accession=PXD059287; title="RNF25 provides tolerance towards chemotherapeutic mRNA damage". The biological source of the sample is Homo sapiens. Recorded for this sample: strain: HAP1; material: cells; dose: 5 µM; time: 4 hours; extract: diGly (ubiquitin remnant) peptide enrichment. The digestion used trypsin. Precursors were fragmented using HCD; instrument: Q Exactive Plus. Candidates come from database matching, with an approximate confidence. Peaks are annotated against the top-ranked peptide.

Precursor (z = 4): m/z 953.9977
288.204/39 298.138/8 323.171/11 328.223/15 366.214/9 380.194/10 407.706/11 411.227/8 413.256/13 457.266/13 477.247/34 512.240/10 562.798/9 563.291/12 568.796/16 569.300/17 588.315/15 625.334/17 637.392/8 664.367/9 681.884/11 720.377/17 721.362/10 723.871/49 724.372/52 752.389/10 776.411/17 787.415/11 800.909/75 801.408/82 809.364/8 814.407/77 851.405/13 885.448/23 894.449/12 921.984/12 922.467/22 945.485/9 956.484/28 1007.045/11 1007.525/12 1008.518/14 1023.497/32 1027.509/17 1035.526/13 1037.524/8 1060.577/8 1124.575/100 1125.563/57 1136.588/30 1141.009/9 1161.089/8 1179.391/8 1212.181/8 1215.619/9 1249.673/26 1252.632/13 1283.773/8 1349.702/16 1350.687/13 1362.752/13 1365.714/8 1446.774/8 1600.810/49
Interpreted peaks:
y11	1124.575
y16++ 13C	801.408
y7	814.407
y16++	800.909
y14++ 13C	724.372
y16	1600.810
y14++	723.871
y2	288.204
int(PGPPQ)	477.247
b10	1023.497
b11	1136.588
y9	956.484
b12	1249.673
y8	885.448
y10	1027.509
y13	1349.702
b3	328.223
y5	588.315
b4	457.266
y12	1252.632
b13	1362.752
y17++	921.984
b9	894.449
int(PPQ)	323.171
y7++	407.706
y19++	1007.045
y15++	752.389
int(GPPQ)	380.194
y11++	562.798
int(PAE)	298.138
int(PAEL)	411.227
int(PAELLL)	637.392
Ranking:
1. TLLEGPDPAELLLMGSYLGK[GG]PGPPQPAAAPEGQDLR [99%]
Modifications: a diglycine remnant of ubiquitin on K20
Molecular formula: C169H270N44O54S
Matched intensity: 69%
Bonds covered: 21 of 35
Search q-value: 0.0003
Protein: Nuclear envelope pore membrane protein POM 121 (POM121, Q96HA1)
Protein positions: 124-159
Protein's organism: Homo sapiens
Order taken from the database: T1-L3, G5-A9, M14-Y17, L18-G19, P30-E31, G32-D34, L35-R36